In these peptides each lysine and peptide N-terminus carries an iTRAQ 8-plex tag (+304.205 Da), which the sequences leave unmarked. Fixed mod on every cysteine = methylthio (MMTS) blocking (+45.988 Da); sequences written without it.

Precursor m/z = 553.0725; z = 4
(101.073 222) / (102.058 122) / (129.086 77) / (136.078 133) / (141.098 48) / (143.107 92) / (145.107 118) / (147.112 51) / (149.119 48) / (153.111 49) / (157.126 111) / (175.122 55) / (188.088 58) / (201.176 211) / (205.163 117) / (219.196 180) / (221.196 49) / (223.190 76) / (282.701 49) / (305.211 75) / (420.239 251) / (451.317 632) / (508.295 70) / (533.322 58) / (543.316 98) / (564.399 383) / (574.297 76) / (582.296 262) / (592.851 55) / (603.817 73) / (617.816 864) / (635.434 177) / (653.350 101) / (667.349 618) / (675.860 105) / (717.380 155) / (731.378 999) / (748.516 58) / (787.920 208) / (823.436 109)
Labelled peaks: 451.317: y1 | 564.399: y2 | 282.701: y2++ | 635.434: y3 | 748.516: y4 | 420.239: b1 | 582.296: b7++ | 617.816: b8++ | 667.349: b9++ | 731.378: b10++ | 787.920: b11++ | 823.436: b12++ | 305.211: cleaved tag
Top hit: DEISREEAVQLALK
Confidence in the match: 98%
PTMs: only the fixed ones
Formula: C82[13C]14H165N25[15N]2O31
Precursor neutral mass: 2208.261 Da
Residues whose order the peaks leave open: E2-E7

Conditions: The study covers Lupinus albus and Lupinus mutabilis. Protein digestion was performed with trypsin. The data come from Q Exactive.